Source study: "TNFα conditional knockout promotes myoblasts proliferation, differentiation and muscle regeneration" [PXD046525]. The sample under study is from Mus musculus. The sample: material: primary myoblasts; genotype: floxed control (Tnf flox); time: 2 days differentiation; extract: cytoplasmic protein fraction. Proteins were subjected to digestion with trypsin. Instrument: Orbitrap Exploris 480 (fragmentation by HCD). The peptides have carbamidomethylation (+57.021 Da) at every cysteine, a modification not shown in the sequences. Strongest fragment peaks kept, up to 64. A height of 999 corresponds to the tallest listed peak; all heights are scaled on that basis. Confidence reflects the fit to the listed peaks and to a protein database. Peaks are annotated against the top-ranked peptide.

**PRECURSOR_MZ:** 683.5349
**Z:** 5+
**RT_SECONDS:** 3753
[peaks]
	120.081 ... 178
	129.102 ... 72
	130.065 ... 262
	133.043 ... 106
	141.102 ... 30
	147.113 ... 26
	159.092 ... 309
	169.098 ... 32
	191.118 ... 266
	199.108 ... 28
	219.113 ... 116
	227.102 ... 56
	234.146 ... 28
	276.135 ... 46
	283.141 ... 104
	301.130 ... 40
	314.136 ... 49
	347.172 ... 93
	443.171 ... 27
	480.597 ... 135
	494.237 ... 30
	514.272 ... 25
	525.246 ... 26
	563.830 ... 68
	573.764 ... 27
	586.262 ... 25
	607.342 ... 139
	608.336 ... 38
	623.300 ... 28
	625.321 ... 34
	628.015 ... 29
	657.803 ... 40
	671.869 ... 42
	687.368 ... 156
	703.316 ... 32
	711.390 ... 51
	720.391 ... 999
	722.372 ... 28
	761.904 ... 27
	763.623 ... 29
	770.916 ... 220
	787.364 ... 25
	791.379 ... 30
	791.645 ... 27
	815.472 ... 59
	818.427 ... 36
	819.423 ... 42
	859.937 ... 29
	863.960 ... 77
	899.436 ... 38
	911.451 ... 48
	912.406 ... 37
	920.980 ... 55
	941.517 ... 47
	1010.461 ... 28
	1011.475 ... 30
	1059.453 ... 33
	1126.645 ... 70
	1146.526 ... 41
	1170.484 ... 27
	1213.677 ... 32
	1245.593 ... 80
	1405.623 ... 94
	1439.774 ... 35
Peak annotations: {"120.081": "Imm-F", "129.102": "y1-H2O", "133.043": "Imm-C(cam)", "141.102": "int PA-CO", "147.113": "y1", "159.092": "Imm-W", "169.098": "int PA", "191.118": "a2", "199.108": "int TP", "219.113": "b2", "227.102": "int PE", "234.146": "y2", "276.135": "int FQ", "283.141": "int PAN", "301.130": "int NW", "314.136": "int PES", "347.172": "b3", "443.171": "int CPAN", "480.597": "y14³⁺", "494.237": "b4", "514.272": "y15³⁺", "563.830": "y11²⁺", "573.764": "b10²⁺", "607.342": "y12²⁺", "623.300": "b11²⁺", "625.321": "int PESPTI", "671.869": "y13²⁺", "687.368": "y7", "703.316": "b12²⁺", "711.390": "y14-H2O²⁺", "720.391": "y14²⁺", "761.904": "y15-H2O²⁺", "770.916": "y15²⁺", "787.364": "b14²⁺", "815.472": "y8", "863.960": "y16²⁺", "920.980": "y17²⁺", "1126.645": "y11", "1146.526": "b10", "1213.677": "y12", "1245.593": "b11", "1405.623": "b12", "1439.774": "y14"}
Suggested sequence: AFQFVETHGEVCPANWTPESPTIKPSPTASK
P(correct): 99%
Alternatives: none
Modifications: only the fixed ones
Formula: C153H229N39O48S
Precursor error: -0.5 ppm
Matched intensity: 82%
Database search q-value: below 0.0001
Precursor neutral mass: 3412.638 Da
Order not fixed by the main ion series: A1-F2, V5-E10, P13-A14, P21-I23, P25-A29